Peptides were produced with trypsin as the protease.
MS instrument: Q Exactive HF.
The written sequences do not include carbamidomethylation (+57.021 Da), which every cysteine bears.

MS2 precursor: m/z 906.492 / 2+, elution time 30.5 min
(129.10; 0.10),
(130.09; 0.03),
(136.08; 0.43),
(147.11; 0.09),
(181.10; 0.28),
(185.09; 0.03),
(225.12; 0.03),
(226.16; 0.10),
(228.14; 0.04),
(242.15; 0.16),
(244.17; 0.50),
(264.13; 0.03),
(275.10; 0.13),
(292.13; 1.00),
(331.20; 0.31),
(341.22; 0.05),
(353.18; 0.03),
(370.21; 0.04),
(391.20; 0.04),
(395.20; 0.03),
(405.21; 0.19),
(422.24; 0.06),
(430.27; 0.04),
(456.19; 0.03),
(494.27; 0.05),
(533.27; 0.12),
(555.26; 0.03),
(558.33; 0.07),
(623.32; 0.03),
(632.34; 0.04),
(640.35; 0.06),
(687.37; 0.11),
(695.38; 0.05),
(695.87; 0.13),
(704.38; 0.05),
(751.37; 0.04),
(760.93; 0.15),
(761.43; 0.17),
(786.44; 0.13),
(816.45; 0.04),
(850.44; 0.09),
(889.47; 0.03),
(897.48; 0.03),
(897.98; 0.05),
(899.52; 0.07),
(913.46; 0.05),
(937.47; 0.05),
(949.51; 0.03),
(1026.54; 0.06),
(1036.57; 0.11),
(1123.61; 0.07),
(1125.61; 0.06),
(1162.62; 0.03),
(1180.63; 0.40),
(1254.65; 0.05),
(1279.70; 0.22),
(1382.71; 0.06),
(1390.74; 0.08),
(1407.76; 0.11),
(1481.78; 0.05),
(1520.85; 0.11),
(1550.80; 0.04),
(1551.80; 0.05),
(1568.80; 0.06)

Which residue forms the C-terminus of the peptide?
The residue is lysine (K).

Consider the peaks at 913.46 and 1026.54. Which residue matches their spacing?
Difference 113.08, in line with leucine or isoleucine (L/I) (residue mass 113.08).

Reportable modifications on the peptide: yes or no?
Modifications to report: none.

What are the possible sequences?
YQIQVGSHIVEQVSPK
Match confidence: 99%
Other contenders: n/a

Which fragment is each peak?
292.13 -> b2; 244.17 -> y2; 136.08 -> Imm-Y; 1180.63 -> y11; 331.20 -> y3; 1279.70 -> y12; 405.21 -> b3; 761.43 -> y14++ M+1; 242.15 -> internal QI; 760.93 -> y14++; 275.10 -> b2-NH3; 695.87 -> y13-NH3++; 786.44 -> y7; 533.27 -> b4; 1520.85 -> y14; 1036.57 -> y9; 1407.76 -> y13; 687.37 -> y6; 129.10 -> y1-H2O; 226.16 -> y2-H2O; 147.11 -> y1; 1390.74 -> y13-NH3; 558.33 -> y5; 899.52 -> y8; 1123.61 -> y10; 1026.54 -> b9; 1568.80 -> b14; 1125.61 -> b10; 640.35 -> y12++; 1382.71 -> b12; 1551.80 -> b14-H2O M+1; 695.38 -> y13-H2O++; 1481.78 -> b13; 704.38 -> y13++; 897.98 -> parent-NH3++; 341.22 -> internal IQV; 1254.65 -> b11; 913.46 -> b8; 632.34 -> b5; 228.14 -> internal QV; 430.27 -> y4; 370.21 -> internal QIQ; 816.45 -> y15-NH3++; 1550.80 -> b14-H2O; 264.13 -> a2; 897.48 -> parent-H2O++; 395.20 -> internal GSHI; 130.09 -> y1-NH3; 1162.62 -> y11-H2O; 185.09 -> internal SP

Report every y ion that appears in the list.
y1, y2, y3, y4, y5, y6, y7, y8, y9, y10, y11, y12, y13 and y14.